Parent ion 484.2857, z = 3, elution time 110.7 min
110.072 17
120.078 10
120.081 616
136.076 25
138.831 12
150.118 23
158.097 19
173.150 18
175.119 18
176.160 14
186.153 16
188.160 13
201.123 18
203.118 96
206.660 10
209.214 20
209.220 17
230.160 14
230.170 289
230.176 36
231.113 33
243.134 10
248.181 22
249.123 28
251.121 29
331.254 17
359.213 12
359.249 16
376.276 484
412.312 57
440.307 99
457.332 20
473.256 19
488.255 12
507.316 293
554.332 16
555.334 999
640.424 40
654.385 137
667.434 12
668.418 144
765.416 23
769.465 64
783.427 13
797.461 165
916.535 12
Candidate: (tmt)-PLDIEFMK(tmt), 0.65 or (tmt)-PLDLEFMK(tmt), 0.30
The I/L forms fit the peaks equally well.
Observed mass: 1449.835 Da
Ion assignments, assuming the first: 376.276 y1; 507.316 y2; 654.385 y3; 783.427 y4; 440.307 b2; 555.334 b3; 668.418 b4; 797.461 b5; 359.249 y1-NH3; 765.416 y4-H2O; 412.312 a2; 640.424 a4; 769.465 a5; 243.134 internal IE; 120.081 imm(F); 230.170 intact tag

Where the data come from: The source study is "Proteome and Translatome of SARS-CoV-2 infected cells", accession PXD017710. Sample source (organism): Homo sapiens. Conditions of this sample: run type: fraction series; material: cells; fraction: 5. Digestion enzyme: trypsin. Measured on Q Exactive HF (HCD).